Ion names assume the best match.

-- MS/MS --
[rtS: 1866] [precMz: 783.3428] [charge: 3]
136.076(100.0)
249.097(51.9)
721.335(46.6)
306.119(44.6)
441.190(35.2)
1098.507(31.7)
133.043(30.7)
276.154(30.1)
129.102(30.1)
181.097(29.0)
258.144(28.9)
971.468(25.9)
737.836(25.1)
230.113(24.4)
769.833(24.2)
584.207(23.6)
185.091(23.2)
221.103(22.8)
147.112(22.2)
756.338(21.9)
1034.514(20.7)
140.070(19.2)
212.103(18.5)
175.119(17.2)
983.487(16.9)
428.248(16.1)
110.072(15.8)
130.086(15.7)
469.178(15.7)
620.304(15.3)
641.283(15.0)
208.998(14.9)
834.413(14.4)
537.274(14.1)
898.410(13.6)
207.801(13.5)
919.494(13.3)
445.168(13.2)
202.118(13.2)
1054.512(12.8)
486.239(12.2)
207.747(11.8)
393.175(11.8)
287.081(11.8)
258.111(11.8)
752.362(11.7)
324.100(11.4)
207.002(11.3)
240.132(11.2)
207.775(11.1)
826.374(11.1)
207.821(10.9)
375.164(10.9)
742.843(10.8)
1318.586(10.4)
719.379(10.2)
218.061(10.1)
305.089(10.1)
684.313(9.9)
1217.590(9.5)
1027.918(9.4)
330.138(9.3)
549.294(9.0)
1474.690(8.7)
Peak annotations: 110.072 [imm H], 129.102 [y1-H2O], 130.086 [y1-NH3], 133.043 [imm C(cam)], 136.076 [imm Y], 147.112 [y1], 202.118 [a2], 212.103 [b2-H2O], 230.113 [b2], 258.144 [y2-H2O], 276.154 [y2], 287.081 [internal-C[+57.0215]GS-H2O], 305.089 [internal-C[+57.0215]GS], 375.164 [b3-H2O], 393.175 [b3], 486.239 [y8++], 641.283 [y10++], 721.335 [y6], 737.836 [y13-CH4SO++], 769.833 [y13++], 826.374 [y14++], 834.413 [y7], 898.410 [y16++], 971.468 [y8], 1027.918 [b18-H2O++], 1054.512 [y9-CH4SO]
Proposed peptide: QTYC[+57.0215]GSIGAEYM[+15.9949]HITNTEEK
Certainty: 0.99
Alternative assignments: n/a
Monoisotopic mass: 2347.0097 Da
Error: -1.3 ppm
Intensity explained: 47%
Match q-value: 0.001
Stretches of unproven order: Q1-T2, G5-S6, G8-E10, Y11-M12, T15-E18

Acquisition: Digest: trypsin. The measurements used Q Exactive as the mass spectrometer and HCD for fragmentation.